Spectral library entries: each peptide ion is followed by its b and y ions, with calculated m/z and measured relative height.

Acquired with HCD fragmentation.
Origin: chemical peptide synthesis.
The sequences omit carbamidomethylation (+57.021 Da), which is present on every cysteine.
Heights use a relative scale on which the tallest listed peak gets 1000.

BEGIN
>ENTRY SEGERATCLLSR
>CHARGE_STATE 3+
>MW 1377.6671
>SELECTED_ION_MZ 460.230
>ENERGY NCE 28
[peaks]
175.119	20 (y1)
217.082	90 (b2)
262.151	30 (y2)
375.235	60 (y3)
488.319	40 (y4)
488.771	20 (y8^2+)
553.293	30 (y9^2+)
581.803	1000 (y10^2+)
646.325	100 (y11^2+)
648.350	30 (y5)
END

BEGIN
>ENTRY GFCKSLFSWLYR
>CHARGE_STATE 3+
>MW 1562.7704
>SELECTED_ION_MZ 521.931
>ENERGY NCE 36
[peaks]
175.119	380 (y1)
205.097	80 (b2)
338.182	480 (y2)
365.128	120 (b3)
451.266	1000 (y3)
493.223	30 (b4)
580.255	90 (b5)
637.346	590 (y4)
693.339	120 (b6)
724.378	870 (y5)
840.407	40 (b7)
871.446	230 (y6)
984.530	70 (y7)
1071.562	210 (y8)
END

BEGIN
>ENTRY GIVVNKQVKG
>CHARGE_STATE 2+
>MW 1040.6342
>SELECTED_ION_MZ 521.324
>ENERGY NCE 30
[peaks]
171.113	610 (b2)
204.134	510 (y2)
270.181	730 (b3)
303.203	80 (y3)
337.203	60 (y6^2+)
369.250	70 (b4)
386.737	280 (y7^2+)
431.261	100 (y4)
436.272	1000 (y8^2+)
492.814	90 (y9^2+)
559.356	140 (y5)
673.399	750 (y6)
739.446	180 (b7)
772.468	850 (y7)
838.515	280 (b8)
871.536	630 (y8)
END

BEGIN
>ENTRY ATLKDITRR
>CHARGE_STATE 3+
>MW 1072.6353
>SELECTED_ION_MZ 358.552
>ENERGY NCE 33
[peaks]
173.092	110 (b2)
175.119	360 (y1)
273.180	570 (y4^2+)
330.693	290 (y5^2+)
394.741	1000 (y6^2+)
432.268	50 (y3)
451.283	810 (y7^2+)
501.806	440 (y8^2+)
545.352	70 (y4)
660.379	90 (y5)
END

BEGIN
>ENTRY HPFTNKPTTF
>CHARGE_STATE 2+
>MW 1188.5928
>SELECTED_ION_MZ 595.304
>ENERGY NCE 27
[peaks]
166.086	90 (y1)
235.119	730 (b2)
267.134	160 (y2)
368.182	20 (y3)
382.187	40 (b3)
404.714	30 (y7^2+)
411.716	40 (b7^2+)
462.240	130 (b8^2+)
465.234	300 (y4)
483.235	20 (b4)
512.764	260 (b9^2+)
526.774	1000 (y9^2+)
593.329	50 (y5)
597.278	50 (b5)
707.372	270 (y6)
725.373	110 (b6)
808.420	270 (y7)
822.426	10 (b7)
923.473	30 (b8)
955.488	490 (y8)
1052.541	490 (y9)
END

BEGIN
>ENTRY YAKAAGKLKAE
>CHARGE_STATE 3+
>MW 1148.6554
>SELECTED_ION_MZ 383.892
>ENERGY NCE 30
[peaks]
148.060	500 (y1)
219.098	250 (y2)
235.108	160 (b2)
323.200	70 (y6^2+)
347.193	360 (y3)
358.719	130 (y7^2+)
363.203	50 (b3)
394.237	240 (y8^2+)
434.240	120 (b4)
458.285	800 (y9^2+)
460.277	440 (y4)
466.290	60 (b9^2+)
493.803	1000 (y10^2+)
505.277	50 (b5)
562.298	60 (b6)
588.372	60 (y5)
645.393	240 (y6)
716.430	350 (y7)
787.467	750 (y8)
END

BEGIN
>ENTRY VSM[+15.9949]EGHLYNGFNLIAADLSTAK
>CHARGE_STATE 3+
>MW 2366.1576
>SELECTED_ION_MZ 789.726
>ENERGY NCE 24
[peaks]
147.113	30 (y1)
187.108	10 (b2)
319.198	30 (y3)
406.230	40 (y4)
445.253	20 (y9^2+)
501.795	20 (y10^2+)
519.314	50 (y5)
524.232	10 (b9^2+)
552.743	10 (b10^2+)
558.817	10 (y11^2+)
626.277	40 (b11^2+)
634.341	100 (y6)
657.266	10 (b6)
683.298	220 (b12^2+)
705.378	310 (y7)
739.840	190 (b13^2+)
770.350	20 (b7)
776.415	1000 (y8)
796.382	30 (b14^2+)
889.499	510 (y9)
933.413	60 (b8)
1002.583	80 (y10)
1075.515	10 (b20^2+)
1104.478	30 (b10)
1116.626	70 (y11)
1251.546	30 (b11)
1365.589	30 (b12)
1478.673	20 (b13)
END

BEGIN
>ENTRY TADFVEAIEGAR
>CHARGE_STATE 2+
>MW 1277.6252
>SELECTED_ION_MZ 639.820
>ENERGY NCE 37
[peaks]
173.092	410 (b2)
175.119	160 (y1)
246.156	20 (y2)
288.119	820 (b3)
303.178	320 (y3)
432.220	160 (y4)
435.187	90 (b4)
534.256	20 (b5)
545.304	190 (y5)
616.341	510 (y6)
745.384	1000 (y7)
844.452	540 (y8)
991.521	260 (y9)
1106.548	340 (y10)
1177.585	20 (y11)
END

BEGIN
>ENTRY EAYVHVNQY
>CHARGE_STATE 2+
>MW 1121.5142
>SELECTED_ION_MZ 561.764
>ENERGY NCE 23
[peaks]
182.081	1000 (y1)
201.087	278 (b2)
310.140	244 (y2)
364.150	111 (b3)
424.183	89 (y3)
461.725	67 (y7^2+)
463.219	44 (b4)
471.227	300 (b8^2+)
497.243	22 (y8^2+)
523.251	33 (y4)
600.278	100 (b5)
660.310	211 (y5)
699.346	144 (b6)
759.378	211 (y6)
813.389	378 (b7)
922.442	556 (y7)
941.448	511 (b8)
993.479	67 (y8)
END